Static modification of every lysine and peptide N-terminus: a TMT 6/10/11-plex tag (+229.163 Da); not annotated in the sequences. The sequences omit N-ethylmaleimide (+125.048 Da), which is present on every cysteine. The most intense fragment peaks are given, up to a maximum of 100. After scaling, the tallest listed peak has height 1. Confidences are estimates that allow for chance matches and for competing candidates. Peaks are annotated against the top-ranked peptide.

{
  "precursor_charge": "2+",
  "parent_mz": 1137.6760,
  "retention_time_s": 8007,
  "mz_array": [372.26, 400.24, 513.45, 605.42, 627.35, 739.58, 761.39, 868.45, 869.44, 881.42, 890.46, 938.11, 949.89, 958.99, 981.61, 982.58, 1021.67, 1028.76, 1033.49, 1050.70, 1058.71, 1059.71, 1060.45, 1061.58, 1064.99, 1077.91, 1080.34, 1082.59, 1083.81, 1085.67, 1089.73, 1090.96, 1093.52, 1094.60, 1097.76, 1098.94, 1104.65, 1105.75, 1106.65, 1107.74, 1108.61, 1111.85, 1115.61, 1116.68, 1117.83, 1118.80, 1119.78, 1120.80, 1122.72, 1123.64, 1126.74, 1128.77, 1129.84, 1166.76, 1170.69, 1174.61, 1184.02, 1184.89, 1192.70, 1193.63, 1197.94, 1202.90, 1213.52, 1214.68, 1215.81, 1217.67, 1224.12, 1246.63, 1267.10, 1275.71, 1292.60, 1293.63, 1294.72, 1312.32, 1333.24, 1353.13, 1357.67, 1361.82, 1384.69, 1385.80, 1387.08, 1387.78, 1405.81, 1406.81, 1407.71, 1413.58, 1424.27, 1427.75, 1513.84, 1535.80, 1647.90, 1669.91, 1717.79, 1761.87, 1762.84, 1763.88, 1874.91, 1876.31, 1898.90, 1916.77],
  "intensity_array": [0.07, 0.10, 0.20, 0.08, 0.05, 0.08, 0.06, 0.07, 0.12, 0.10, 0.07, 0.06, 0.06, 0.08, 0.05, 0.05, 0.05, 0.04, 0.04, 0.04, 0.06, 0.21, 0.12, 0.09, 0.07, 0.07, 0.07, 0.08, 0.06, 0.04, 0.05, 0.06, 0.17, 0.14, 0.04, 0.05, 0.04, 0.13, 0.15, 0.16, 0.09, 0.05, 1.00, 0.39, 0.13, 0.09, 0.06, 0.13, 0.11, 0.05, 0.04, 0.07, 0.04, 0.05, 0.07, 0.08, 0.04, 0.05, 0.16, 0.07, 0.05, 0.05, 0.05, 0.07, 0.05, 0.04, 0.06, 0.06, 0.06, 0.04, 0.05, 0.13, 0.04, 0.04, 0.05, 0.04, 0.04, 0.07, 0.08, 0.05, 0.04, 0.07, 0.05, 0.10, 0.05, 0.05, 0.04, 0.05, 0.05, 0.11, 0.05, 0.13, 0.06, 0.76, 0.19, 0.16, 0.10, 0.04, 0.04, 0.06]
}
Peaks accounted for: [(605.42, "y3"), (869.44, "y5"), (1192.70, "y8"), (1293.63, "y9"), (1406.81, "y10"), (1535.80, "y11"), (1761.87, "y13"), (881.42, "y13^2+"), (1874.91, "y14"), (938.11, "y14^2+"), (400.24, "b2"), (513.45, "b3"), (868.45, "b6"), (981.61, "b7"), (1082.59, "b8"), (1292.60, "b10"), (1405.81, "b11"), (1669.91, "b13"), (1898.90, "b15"), (1174.61, "y8-18"), (1647.90, "y12-17"), (1387.78, "b11-18"), (372.26, "a2"), (1193.63, "y8 13C"), (1294.72, "y9 13C"), (1407.71, "y10 13C"), (1762.84, "y13 13C")]
Best hit: GLLPEELTPLILETQK + a sodium ion in place of a proton (+21.982 Da) (site open) [highly likely, 90%]
Taxon: Mus musculus
Observed mass: 2273.337 Da

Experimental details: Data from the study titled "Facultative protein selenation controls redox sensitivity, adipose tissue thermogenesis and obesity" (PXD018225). The sample was obtained from Mus musculus. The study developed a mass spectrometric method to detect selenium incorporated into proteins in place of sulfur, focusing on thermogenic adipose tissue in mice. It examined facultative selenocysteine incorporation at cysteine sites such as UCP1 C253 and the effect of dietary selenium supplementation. The peptides come from proteins digested with trypsin. The mass spectrometer used was LTQ Orbitrap Velos, with CID as the fragmentation method. Fragments were measured at unit resolution, so match them within 0.5 m/z.